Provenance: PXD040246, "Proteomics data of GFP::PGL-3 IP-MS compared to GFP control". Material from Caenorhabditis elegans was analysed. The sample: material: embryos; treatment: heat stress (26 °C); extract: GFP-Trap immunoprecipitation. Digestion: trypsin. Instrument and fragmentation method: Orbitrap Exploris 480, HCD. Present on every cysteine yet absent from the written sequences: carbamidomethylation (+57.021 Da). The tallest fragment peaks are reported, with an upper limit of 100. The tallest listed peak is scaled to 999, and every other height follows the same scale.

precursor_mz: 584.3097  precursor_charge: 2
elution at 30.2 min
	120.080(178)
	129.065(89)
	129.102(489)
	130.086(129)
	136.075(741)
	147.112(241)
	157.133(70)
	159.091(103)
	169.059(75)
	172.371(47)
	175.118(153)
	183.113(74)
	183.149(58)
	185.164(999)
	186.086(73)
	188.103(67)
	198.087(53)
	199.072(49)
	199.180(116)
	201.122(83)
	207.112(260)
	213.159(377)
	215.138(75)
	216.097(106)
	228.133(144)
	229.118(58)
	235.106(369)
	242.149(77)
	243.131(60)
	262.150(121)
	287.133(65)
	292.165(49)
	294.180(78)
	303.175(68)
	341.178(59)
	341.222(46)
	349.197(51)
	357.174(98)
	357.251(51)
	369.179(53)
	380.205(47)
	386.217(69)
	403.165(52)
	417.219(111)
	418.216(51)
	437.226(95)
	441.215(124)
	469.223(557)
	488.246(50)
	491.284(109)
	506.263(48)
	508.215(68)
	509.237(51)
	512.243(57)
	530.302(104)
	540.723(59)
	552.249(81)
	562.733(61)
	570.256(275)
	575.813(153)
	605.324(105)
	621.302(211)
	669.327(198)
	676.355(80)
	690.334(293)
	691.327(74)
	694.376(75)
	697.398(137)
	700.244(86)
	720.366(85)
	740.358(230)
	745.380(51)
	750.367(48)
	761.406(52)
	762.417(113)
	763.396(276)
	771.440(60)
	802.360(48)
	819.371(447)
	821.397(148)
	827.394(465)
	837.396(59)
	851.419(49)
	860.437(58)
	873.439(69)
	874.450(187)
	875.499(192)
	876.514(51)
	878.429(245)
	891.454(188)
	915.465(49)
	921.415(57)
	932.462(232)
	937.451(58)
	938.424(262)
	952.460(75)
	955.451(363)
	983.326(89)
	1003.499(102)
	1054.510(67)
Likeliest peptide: LVQSAVEM[Oxidation]FK (0.99)
Molecular formula: C52H86N12O16S
Calculated mass: 1166.6005 Da
Precursor mass error: +3.7 ppm
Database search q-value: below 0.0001
Protein's organism: Caenorhabditis elegans
Precursor neutral mass: 1166.605 Da
Order taken from the database: none
Peak annotations: 185.164 -> a2; 469.223 -> y8-H2O^2; 129.102 -> y1-H2O; 827.394 -> y7; 213.159 -> b2; 955.451 -> y8; 763.396 -> y7-CH4SO; 570.256 -> y4; 938.424 -> y8-NH3; 147.112 -> y1; 740.358 -> y6; 669.327 -> y5; 891.454 -> y8-CH4SO; 120.080 -> immonium F; 130.086 -> y1-NH3; 441.215 -> y3; 605.324 -> y5-CH4SO; 1003.499 -> b9-H2O; 552.249 -> y4-H2O; 294.180 -> y2; 1054.510 -> y9; 287.133 -> int QSA; 937.451 -> y8-H2O; 341.222 -> b3